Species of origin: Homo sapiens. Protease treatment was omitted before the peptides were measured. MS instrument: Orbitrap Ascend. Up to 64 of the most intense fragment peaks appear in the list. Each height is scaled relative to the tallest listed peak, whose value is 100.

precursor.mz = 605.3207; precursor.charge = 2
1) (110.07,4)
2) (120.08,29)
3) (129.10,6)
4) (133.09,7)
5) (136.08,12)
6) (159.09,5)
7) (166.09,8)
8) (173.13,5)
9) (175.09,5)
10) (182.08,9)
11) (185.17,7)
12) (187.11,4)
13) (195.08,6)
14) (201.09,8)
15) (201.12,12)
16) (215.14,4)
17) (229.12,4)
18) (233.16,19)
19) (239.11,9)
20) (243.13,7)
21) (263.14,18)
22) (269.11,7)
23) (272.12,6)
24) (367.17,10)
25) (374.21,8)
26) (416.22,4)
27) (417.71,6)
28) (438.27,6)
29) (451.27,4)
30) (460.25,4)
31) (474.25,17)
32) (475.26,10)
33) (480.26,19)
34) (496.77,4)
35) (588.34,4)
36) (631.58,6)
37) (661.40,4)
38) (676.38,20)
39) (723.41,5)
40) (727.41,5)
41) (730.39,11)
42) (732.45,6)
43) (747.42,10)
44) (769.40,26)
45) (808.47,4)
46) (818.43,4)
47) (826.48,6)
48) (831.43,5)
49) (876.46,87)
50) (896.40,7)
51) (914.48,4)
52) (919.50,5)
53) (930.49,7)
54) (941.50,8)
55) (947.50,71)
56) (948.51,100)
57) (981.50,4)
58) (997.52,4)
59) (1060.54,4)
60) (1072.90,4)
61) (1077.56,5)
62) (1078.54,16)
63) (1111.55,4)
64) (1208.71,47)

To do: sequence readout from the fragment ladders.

The precursor has m/z 605.3207 and charge 2+, which gives a neutral mass of 1208.627 Da.

Beginning at a proton (1.007), read the b ions from the N-terminus:
b2 239.11: +238.10 = maybe H + T; order not shown
b3 367.17: +128.06 = Q
b4 480.26: +113.09 = L/I
b6 676.38: +196.12 = maybe P + V; order not shown
b7 747.42: +71.04 = A
b8 876.46: +129.04 = E
b9 947.50: +71.04 = A
b10 1078.54: +131.04 = M
From the last b ion to the whole peptide (MH+, less water): 113.08 = L/I

The steps fix [238.10]QL[196.12]AEAML, where a mass stands for residues that they leave open. I and L are not distinguished.

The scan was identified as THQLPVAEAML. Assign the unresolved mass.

238.10 = TH (calculated 238.107)
196.12 = PV (calculated 196.121)
The whole peptide comes to 1208.622 Da, against 1208.627 measured.

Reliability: 99%
Peak annotations: 263.14 is y2; 730.39 is y7; 239.11 is b2; 367.17 is b3; 480.26 is b4; 676.38 is b6; 747.42 is b7; 374.21 is b7++; 876.46 is b8; 947.50 is b9; 474.25 is b9++; 1078.54 is b10; 919.50 is a9; 272.12 is AEA internal; 110.07 is imm H